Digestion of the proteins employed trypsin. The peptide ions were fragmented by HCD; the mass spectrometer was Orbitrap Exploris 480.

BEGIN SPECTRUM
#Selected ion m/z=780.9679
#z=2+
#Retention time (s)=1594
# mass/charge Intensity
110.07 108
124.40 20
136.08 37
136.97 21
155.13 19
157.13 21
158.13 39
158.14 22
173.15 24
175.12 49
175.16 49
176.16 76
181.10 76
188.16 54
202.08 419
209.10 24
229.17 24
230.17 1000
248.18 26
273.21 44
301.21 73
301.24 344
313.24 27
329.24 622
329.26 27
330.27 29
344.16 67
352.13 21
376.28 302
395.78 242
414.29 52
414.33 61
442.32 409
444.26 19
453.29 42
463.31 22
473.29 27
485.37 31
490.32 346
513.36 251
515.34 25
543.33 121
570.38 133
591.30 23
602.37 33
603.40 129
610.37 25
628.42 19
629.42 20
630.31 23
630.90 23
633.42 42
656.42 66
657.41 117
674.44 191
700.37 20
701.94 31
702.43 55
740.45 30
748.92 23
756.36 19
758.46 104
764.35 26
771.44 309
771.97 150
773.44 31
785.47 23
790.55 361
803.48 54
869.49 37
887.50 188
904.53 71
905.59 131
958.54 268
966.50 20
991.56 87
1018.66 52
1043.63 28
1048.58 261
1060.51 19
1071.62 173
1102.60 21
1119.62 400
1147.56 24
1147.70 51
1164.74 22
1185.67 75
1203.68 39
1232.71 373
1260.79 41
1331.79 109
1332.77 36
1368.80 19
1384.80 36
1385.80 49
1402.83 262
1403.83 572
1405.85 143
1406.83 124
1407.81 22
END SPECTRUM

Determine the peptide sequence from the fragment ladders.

Given a precursor m/z of 780.9679 and a charge of 2+, the neutral mass equals 1559.921 Da.

y ions read from the C-terminal end; the starting point is water plus a proton (19.018):
y1 376.28: +357.26 = K(+229.16)
y2 490.32: +114.04 = N
y3 603.40: +113.08 = L/I
y4 674.44: +71.04 = A
y5 803.48: +129.04 = E
y6 904.53: +101.05 = T
y7 991.56: +87.03 = S
y8 1048.58: +57.02 = G
y9 1119.62: +71.04 = A
y10 1232.71: +113.09 = L/I
From the end of the y ladder to the whole peptide (MH+): 328.22 = V with the terminal +229.16

b-ion ladder, read starting at the N-terminus, from a single proton (1.007):
b1 329.24: +328.23 = V with the terminal +229.16
b2 442.32: +113.08 = L/I
b3 513.36: +71.04 = A
b4 570.38: +57.02 = G
b5 657.41: +87.03 = S
b6 758.46: +101.05 = T
b7 887.50: +129.04 = E
b8 958.54: +71.04 = A
b9 1071.62: +113.08 = L/I
b10 1185.67: +114.05 = N
Going from the last b ion to the whole peptide (MH+ minus water): 357.25 = K(+229.16)

Calculated mass 1559.929 Da; matched peptide [+229.1629]-VIAGSTEAINK[+229.1629]. Note that the steps do not separate L from I.

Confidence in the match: almost certain
Peak assignments: 230.17 is intact tag, 301.24 is a1, 329.24 is b1, 376.28 is y1, 414.33 is a2, 442.32 is b2, 473.29 is y2-NH3, 485.37 is a3, 490.32 is y2, 513.36 is b3, 570.38 is b4, 603.40 is y3, 629.42 is a5, 657.41 is b5, 674.44 is y4, 740.45 is b6-H2O, 758.46 is b6, 771.97 is precursor-H2O++, 785.47 is y5-H2O, 803.48 is y5, 869.49 is b7-H2O, 887.50 is b7, 904.53 is y6, 958.54 is b8, 991.56 is y7, 1043.63 is a9, 1048.58 is y8, 1071.62 is b9, 1102.60 is y9-NH3, 1119.62 is y9, 1185.67 is b10, 1232.71 is y10